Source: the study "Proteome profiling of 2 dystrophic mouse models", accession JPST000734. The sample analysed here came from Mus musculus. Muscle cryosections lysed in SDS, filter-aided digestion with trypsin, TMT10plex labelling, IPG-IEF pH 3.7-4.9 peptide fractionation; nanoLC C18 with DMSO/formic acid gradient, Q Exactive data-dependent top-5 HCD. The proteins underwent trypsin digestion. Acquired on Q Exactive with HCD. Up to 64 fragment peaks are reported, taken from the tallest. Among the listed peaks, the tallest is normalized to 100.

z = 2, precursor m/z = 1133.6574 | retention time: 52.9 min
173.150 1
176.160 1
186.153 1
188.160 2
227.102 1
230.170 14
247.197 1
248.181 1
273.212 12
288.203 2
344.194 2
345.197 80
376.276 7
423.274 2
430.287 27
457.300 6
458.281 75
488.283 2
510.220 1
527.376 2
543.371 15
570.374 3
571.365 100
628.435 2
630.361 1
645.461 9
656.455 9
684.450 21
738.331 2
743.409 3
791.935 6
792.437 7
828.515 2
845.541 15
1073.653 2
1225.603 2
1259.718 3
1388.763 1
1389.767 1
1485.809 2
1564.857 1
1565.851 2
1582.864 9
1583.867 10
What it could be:
1) (+229.16)-DILIPPEGELDAELRK(+229.16) [high]
Formula: C96[13C]8H174N22[15N]2O31
Intensity explained: 91%
Bonds covered: 11 of 15
Source protein: Titin (Ttn, A2ASS6)
Species: Mus musculus
Order not shown by the fragments: G8-E9, L10-D11, A12-E13, L14-R15
Identified fragments: {"376.276": "y1", "645.461": "y3", "845.541": "y5", "1073.653": "y7", "1259.718": "y9", "630.361": "y9++", "1388.763": "y10", "1485.809": "y11", "743.409": "y11++", "1582.864": "y12", "791.935": "y12++", "345.197": "b1", "458.281": "b2", "571.365": "b3", "684.450": "b4", "628.435": "y3-NH3", "828.515": "y5-NH3", "1564.857": "y12-H2O", "1565.851": "y12-NH3", "430.287": "a2", "543.371": "a3", "656.455": "a4", "227.102": "internal PE", "510.220": "internal PPEGE", "230.170": "whole tag", "792.437": "y12++ isotope", "1389.767": "y10 isotope", "1583.867": "y12 isotope"}